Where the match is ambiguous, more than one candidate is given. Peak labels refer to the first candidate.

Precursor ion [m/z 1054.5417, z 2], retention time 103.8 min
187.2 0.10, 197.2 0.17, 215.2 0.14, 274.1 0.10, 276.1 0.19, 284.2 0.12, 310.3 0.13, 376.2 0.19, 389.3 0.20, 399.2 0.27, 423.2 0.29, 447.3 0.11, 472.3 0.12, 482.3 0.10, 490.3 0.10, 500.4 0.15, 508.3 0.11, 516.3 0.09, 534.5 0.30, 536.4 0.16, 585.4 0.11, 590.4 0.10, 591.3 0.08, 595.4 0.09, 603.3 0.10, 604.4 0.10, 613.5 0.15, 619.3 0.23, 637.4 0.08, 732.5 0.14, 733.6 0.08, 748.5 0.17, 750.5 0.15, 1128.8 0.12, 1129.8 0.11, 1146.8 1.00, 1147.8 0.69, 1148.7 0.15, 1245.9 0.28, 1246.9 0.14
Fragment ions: a(2) = 187.2, b(2)-H2O = 197.2, b(2) = 215.2, b(3)-H2O = 310.3, y(3) = 376.2, y(4) = 447.3, y(5)-H2O or y(9)-H2O^2 = 516.3, y(5) = 534.5, b(5)-H2O = 585.4, b(5) = 603.3, b(6)-H2O = 732.5, b(6)-H2O iso1 = 733.6, y(7) = 748.5, b(6) = 750.5, y(10)-H2O = 1128.8, y(10) = 1146.8, y(10) iso1 = 1147.8, y(11) or b(10) = 1245.9
Best hit: ITLC(cam)DFIVPWDTLSATQK (0.99)
Calculated monoisotopic mass: 2107.0660 Da; Explained intensity: 56%; Measured neutral mass: 2107.069 Da; Peptide ends: one end was not made by the enzyme; Order taken from the database: I1-T2, L3-D5, I7-V8, P9-D11, T12-L13, T16-K18

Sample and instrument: Protease used: trypsin. MS2 fragmentation method: HCD. MS2 resolution: low (0.5 m/z tolerance).